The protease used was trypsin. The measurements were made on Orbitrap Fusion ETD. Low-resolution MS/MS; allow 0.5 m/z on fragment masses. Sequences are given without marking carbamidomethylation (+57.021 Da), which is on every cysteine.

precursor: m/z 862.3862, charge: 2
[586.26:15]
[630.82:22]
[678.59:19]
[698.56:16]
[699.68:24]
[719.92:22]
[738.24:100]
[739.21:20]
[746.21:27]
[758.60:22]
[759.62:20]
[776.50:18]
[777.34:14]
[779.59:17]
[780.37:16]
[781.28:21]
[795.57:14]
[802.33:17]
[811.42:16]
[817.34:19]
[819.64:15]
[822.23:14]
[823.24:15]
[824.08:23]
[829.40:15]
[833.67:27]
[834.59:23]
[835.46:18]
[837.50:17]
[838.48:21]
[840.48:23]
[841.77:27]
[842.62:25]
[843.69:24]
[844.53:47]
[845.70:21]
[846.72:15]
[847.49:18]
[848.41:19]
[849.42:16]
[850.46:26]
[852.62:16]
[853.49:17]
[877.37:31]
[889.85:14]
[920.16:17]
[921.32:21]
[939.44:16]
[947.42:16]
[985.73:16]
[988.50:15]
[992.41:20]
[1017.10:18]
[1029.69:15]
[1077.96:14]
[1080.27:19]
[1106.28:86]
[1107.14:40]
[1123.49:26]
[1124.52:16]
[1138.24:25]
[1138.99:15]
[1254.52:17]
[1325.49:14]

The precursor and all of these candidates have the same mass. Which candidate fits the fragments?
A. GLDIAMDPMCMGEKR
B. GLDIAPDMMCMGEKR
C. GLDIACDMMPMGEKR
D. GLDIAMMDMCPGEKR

D (GLDIAMMDMCPGEKR). Matching the b and y ions to the spectrum gives 7 for A, 6 for B, 6 for C and 12 for D.

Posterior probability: 99%
Identified fragments:
- 586.26: y5
- 746.21: y6
- 877.37: y7
- 992.41: y8
- 1123.49: y9
- 1254.52: y10
- 1325.49: y11
- 719.92: y12^2
- 853.49: precursor-H2O^2
- 1124.52: y9 13C